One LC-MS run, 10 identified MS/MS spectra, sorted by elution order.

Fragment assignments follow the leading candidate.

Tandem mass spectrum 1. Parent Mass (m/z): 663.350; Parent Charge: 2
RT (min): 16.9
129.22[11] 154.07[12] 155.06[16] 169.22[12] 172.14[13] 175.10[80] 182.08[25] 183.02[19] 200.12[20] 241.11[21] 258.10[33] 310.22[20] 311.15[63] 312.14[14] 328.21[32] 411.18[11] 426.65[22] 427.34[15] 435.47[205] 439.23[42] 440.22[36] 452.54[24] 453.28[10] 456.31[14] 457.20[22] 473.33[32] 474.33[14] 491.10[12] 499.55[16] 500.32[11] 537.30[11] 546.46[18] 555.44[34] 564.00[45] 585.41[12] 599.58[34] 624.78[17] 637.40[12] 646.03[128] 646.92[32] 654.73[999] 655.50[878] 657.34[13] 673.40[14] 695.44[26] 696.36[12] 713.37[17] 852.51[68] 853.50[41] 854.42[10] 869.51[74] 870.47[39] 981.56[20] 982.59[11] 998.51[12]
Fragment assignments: 654.73 prec-H2O++ | 435.47 y8++ | 175.10 y1 | 869.51 y8 | 852.51 y8-NH3 | 311.15 b3-NH3 | 564.00 y10++ | 439.23 b4-H2O | 870.47 y8 isotope | 599.58 y11++ | 473.33 y4 | 328.21 b3 | 182.08 b2-H2O | 457.20 b4 | 200.12 b2 | 310.22 b3-H2O
Leading candidate: QAQEPVAEAARR
Chance of being right: 99%
Intensity explained: 52%

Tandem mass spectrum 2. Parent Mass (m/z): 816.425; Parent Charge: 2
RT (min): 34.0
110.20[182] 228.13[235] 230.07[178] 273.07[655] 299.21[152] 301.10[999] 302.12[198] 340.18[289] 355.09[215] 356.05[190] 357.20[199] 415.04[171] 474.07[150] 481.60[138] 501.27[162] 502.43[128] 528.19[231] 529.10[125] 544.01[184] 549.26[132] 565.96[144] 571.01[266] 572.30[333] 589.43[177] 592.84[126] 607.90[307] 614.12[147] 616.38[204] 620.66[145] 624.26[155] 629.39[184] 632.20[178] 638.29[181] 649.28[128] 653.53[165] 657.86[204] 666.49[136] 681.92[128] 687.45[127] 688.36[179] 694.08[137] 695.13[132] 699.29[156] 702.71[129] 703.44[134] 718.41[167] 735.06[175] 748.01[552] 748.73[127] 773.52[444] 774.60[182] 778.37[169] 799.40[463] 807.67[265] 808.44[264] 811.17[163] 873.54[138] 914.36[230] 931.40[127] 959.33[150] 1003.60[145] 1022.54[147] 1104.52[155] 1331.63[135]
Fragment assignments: 301.10 b2 | 273.07 a2 | 748.01 y15++ | 799.40 b8 | 572.30 y6-H2O | 340.18 b3-H2O | 807.67 prec-H2O++ | 528.19 b5 | 914.36 b9 | 415.04 b4 | 718.41 y7 | 501.27 y5-H2O | 1104.52 y11 | 1003.60 y10 | 666.49 y14++ | 1331.63 y14
Leading candidate: HYGGLTGLDKAETAAK
Chance of being right: 99%
Intensity explained: 38%

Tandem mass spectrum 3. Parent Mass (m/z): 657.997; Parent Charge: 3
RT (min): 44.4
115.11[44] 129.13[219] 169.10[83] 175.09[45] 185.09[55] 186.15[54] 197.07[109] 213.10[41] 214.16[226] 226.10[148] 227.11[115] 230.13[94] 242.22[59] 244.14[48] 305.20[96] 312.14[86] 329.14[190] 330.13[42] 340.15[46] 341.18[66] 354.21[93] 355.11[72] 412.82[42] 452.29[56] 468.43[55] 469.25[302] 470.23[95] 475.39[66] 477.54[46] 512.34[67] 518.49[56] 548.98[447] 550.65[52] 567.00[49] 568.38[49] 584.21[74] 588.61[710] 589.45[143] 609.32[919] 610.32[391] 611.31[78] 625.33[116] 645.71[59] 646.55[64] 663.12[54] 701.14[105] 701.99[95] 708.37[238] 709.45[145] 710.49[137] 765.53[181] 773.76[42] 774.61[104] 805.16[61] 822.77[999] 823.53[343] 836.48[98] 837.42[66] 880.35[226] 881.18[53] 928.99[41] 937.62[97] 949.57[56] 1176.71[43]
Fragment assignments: 822.77 y14++ | 609.32 y5 | 588.61 y10++ | 548.98 y14+++ | 610.32 y5 isotope | 708.37 y6 | 880.35 y15++ | 214.16 b2 | 329.14 b3 | 625.33 y16+++ | 197.07 b2-NH3 | 836.48 y7 | 305.20 y5++ | 312.14 b3-NH3 | 837.42 y7 isotope | 475.39 y8++ | 949.57 y8 | 244.14 y2-H2O | 175.09 y1
Leading candidate: VNDPQQDPELKVPYSSR
Chance of being right: 99%
Intensity explained: 56%

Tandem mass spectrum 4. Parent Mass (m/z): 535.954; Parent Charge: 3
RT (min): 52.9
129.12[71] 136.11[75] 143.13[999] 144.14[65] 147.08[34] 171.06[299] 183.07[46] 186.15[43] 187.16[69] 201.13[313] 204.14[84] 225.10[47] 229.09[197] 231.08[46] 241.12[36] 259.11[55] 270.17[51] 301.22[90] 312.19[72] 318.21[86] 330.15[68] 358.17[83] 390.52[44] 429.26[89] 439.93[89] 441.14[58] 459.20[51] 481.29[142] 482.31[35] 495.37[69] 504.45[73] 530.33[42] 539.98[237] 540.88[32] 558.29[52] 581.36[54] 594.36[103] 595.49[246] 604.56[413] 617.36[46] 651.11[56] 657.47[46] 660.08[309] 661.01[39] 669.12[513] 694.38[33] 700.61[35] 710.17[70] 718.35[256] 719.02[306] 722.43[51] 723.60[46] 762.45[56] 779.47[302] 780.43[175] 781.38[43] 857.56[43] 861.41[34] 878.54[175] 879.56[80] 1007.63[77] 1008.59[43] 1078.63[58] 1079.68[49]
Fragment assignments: 143.13 a2 | 669.12 y12++ | 604.56 y11++ | 660.08 y12-H2O++ | 779.47 y7 | 171.06 b2 | 718.35 y13++ | 595.49 y11-H2O++ | 539.98 y10++ | 878.54 y8 | 780.43 y7 isotope | 481.29 y4 | 594.36 y5 | 301.22 y3-NH3 | 439.93 y8++ | 318.21 y3 | 204.14 y2 | 879.56 y8 isotope | 1007.63 y9 | 136.11 Y immonium | 504.45 y9++ | 129.12 y1-H2O | 187.16 y2-NH3 | 1078.63 y10 | 762.45 y7-NH3 | 581.36 b6-H2O | 270.17 b3 | 722.43 y6 | 1079.68 y10 isotope | 186.15 y2-H2O | 1008.59 y9 isotope | 241.12 y4++ | 482.31 y4 isotope | 147.08 y1
Leading candidate: GIVEEAEVGKIYNGK
Chance of being right: 99%
Intensity explained: 71%

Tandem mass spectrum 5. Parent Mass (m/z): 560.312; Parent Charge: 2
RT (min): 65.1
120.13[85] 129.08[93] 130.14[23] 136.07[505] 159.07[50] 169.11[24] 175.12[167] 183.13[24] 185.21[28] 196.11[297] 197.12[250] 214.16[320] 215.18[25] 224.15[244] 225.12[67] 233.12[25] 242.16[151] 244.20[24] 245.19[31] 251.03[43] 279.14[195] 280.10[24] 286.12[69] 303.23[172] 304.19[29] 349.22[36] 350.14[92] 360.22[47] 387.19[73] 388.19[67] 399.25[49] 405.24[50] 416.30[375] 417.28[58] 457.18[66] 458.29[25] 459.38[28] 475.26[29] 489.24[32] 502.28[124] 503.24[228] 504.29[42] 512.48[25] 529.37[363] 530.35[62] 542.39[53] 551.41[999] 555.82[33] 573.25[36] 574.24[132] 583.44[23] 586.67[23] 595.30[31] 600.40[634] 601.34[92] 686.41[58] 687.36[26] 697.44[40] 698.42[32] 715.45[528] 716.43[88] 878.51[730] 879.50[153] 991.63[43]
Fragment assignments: 551.41 prec-H2O++ | 878.51 y7 | 600.40 y5 | 715.45 y6 | 136.07 Y immonium | 416.30 y3 | 529.37 y4 | 214.16 a2 | 224.15 b2-H2O | 503.24 b4-NH3 | 303.23 y2 | 175.12 y1 | 879.50 y7 isotope | 242.16 b2 | 574.24 b5-NH3 | 502.28 b4-H2O | 601.34 y5 isotope | 716.43 y6 isotope | 387.19 b3-H2O | 286.12 y2-NH3 | 530.35 y4 isotope | 686.41 b6-H2O | 417.28 y3 isotope | 405.24 b3 | 399.25 y3-NH3 | 991.63 y8 | 504.29 b4-NH3 isotope | 697.44 y6-H2O | 573.25 b5-H2O | 583.44 y5-NH3
Leading candidate: QLYDALLQR
Chance of being right: 99%
Intensity explained: 77%

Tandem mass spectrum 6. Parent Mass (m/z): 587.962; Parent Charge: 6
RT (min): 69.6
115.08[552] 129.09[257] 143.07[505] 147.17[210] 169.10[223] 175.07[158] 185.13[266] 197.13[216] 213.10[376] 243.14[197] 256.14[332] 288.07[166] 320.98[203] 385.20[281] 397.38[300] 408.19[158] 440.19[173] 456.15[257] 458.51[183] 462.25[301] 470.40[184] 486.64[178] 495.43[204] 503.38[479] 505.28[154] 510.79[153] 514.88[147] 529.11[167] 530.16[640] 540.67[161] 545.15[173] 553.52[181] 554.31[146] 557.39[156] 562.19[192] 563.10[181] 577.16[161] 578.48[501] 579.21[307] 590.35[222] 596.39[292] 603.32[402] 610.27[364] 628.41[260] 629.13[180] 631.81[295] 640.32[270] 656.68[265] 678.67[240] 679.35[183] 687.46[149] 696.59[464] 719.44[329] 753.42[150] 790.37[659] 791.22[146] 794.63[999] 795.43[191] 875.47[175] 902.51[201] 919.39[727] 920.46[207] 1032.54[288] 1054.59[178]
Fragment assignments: 503.38 y5 | 696.59 b13++ or y12++ | 610.27 b6-H2O | 640.32 y6 | 628.41 b6 | 456.15 b4 | 678.67 b19+++ | 320.98 y6++ | 470.40 y8++ | 1054.59 y9 | 175.07 y1 | 753.42 y7
Leading candidate: QIVDDGLAAQDQHSKLTDPVEAHDWLHGSLAR
Chance of being right: 90%
Intensity explained: 18%

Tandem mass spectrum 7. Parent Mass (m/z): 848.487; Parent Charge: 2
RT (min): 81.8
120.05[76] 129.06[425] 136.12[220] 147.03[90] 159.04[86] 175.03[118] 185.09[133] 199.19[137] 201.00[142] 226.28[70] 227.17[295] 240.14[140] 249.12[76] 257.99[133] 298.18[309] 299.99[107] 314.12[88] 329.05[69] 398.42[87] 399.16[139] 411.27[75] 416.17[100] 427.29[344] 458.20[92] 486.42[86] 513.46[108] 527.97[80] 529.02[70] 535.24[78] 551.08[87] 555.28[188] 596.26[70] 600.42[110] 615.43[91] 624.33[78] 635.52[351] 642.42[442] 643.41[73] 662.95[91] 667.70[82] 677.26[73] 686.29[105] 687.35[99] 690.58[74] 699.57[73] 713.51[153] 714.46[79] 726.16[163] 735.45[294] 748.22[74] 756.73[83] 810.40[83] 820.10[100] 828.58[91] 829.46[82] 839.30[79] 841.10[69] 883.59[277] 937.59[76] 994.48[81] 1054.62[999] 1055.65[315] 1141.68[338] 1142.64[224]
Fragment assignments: 1054.62 y10 | 642.42 b6 | 635.52 y12++ | 427.29 b4 | 1141.68 y11 | 1055.65 y10 isotope | 298.18 b3 | 227.17 b2 | 735.45 y14++ | 1142.64 y11 isotope | 555.28 b5 | 713.51 y7 | 199.19 a2 | 175.03 y1 | 600.42 y6 | 458.20 y4 | 828.58 y8 | 527.97 y10++ | 714.46 y7 isotope | 624.33 b6-H2O | 643.41 b6 isotope
Leading candidate: LLAEKSPEDIAAALVR
Chance of being right: 99%
Intensity explained: 53%

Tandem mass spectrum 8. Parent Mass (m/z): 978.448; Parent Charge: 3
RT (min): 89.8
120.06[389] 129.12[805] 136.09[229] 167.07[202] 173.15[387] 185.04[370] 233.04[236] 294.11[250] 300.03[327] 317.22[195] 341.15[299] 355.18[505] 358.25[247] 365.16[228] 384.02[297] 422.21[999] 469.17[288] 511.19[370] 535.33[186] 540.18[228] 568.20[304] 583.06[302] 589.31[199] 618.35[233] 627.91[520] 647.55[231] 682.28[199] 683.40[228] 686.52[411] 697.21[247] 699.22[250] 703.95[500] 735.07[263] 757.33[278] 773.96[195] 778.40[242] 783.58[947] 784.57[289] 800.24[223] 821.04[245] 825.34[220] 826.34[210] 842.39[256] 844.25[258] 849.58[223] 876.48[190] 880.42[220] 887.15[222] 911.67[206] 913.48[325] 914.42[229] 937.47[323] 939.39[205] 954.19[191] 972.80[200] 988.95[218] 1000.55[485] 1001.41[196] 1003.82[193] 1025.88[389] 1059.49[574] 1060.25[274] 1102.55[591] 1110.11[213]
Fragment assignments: 422.21 y4 | 783.58 y22+++ | 129.12 y1-H2O | 703.95 b15-H2O++ | 1000.55 y9 | 120.06 F immonium | 511.19 b6-H2O | 913.48 y8 | 568.20 b7-H2O | 842.39 y7 | 294.11 y2 | 697.21 b8-H2O | 233.04 a2 | 647.55 b14-H2O++ | 136.09 Y immonium | 914.42 y8 isotope | 365.16 y3 | 825.34 b10-H2O or y7-NH3 | 988.95 y18++ | 1110.11 y21++ | 939.39 b11-H2O | 972.80 prec-H2O+++ | 682.28 y6 | 1001.41 y9 isotope | 535.33 y5
Leading candidate: EMGGPGGEGANPEKLFAAGYSAC[Carbamidomethyl]FLGAM[Oxidation]K
Chance of being right: 90%
Intensity explained: 43%

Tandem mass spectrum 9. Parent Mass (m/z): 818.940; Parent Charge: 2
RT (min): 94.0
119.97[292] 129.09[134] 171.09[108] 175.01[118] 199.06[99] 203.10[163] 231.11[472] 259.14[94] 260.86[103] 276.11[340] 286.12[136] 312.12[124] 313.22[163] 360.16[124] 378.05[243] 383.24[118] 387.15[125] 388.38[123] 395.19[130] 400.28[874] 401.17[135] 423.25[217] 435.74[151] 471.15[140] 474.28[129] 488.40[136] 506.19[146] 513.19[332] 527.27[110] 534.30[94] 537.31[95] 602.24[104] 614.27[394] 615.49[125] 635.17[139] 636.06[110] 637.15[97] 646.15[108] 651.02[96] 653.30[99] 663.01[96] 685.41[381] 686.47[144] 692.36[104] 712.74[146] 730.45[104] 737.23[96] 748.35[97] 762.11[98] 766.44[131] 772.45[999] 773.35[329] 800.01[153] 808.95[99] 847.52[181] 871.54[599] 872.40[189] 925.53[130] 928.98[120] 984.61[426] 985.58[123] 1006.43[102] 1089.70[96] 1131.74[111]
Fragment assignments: 772.45 y7 | 400.28 y3 | 871.54 y8 | 231.11 b2 | 984.61 y9 | 614.27 y5 | 685.41 y6 | 513.19 y4 | 773.35 y7 isotope | 119.97 F immonium | 872.40 y8 isotope | 847.52 b7-H2O | 203.10 a2 | 506.19 b4 | 686.47 y6 isotope | 286.12 y2-NH3 | 401.17 y3 isotope | 766.44 b6 | 360.16 b3-H2O | 985.58 y9 isotope | 383.24 y3-NH3 | 175.01 y1 | 1131.74 y10 | 1006.43 b9-NH3 | 653.30 b5 | 748.35 b6-H2O
Leading candidate: TEFQFLVSATLPQR
Chance of being right: 99%
Intensity explained: 60%

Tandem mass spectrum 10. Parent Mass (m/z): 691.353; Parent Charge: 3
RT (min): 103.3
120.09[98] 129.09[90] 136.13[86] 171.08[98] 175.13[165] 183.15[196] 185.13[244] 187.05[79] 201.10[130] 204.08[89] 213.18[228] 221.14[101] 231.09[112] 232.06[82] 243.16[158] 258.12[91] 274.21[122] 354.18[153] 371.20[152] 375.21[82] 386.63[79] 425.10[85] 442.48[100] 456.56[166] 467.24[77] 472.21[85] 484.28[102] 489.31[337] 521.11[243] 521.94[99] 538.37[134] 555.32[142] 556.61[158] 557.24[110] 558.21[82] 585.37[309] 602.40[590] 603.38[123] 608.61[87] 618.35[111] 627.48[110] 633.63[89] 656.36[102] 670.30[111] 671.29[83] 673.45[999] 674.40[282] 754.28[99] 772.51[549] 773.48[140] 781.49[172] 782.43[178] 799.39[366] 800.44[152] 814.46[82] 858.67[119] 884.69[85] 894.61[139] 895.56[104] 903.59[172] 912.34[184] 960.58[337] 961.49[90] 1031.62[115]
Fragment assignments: 673.45 y6 | 602.40 y5 | 772.51 y7 | 799.39 b7 | 960.58 y9 | 489.31 y4 | 585.37 b11++ | 674.40 y6 isotope | 903.59 y8 | 175.13 y1 | 243.16 b2 | 354.18 b3-NH3 | 800.44 b7 isotope | 371.20 b3 | 555.32 b5 | 773.48 y7 isotope | 603.38 y5 isotope | 274.21 y2 | 1031.62 y10 | 670.30 b6 | 484.28 b4 | 656.36 y6-NH3 | 961.49 y9 isotope | 375.21 y3 | 386.63 y7++ | 467.24 b4-NH3
Leading candidate: QNQLADEIEAGMVAINTVR
Chance of being right: 99%
Intensity explained: 57%

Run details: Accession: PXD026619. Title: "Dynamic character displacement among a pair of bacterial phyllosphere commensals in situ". The study covers Rhizobium sp. Leaf68 and Sphingomonas sp. Leaf257. Digest: trypsin. The mass spectrometer used was Orbitrap Fusion, with HCD as the fragmentation method. Fragment tolerance: 0.5 m/z.